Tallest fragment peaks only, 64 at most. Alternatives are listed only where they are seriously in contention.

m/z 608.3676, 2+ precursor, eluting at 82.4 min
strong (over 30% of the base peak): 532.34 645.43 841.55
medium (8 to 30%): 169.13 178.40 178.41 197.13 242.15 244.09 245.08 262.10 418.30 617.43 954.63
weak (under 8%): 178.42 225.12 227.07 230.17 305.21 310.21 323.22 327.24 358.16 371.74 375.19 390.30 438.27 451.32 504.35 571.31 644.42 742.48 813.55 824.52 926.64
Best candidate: (+304.21)-LNIPVLQD
Reliability: secure, 99%
Modified residues: a TMTpro tag on the N-terminus; Theoretical neutral mass: 1214.7195 Da; Taxon: Homo sapiens; Observed mass: 1214.721 Da; Cleavage: one end was not made by the enzyme; Order taken from the database: Q7-D8
Peaks accounted for: {"y(2)": 262.10, "y(3)": 375.19, "y(5)": 571.31, "b(1)": 418.30, "b(2)": 532.34, "b(3)": 645.43, "b(4)": 742.48, "b(5)": 841.55, "b(6)": 954.63, "y(2)-H2O": 244.09, "y(2)-NH3": 245.08, "y(3)-NH3": 358.16, "b(5)-NH3": 824.52, "a(1)": 390.30, "a(2)": 504.35, "a(3)": 617.43, "a(5)": 813.55, "a(6)": 926.64, "internal PV-CO": 169.13, "internal PV": 197.13, "internal LQ": 242.15, "internal IPV": 310.21, "internal PVLQ": 438.27, "intact tag": 305.21}

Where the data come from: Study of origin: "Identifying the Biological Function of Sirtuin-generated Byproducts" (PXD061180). The sample derives from Homo sapiens. Sample details: strain: HCT116; material: cell lysate; extract: soluble fraction after 48-58 °C heat gradient; multiplexed treatments: water control, O-acetyl-ADP-ribose, ADP-ribose, nicotinamide, NAD, AMP (1 mM each). For digestion, trypsin was used. Instrument used: Orbitrap Fusion Lumos. Fragmentation used: HCD.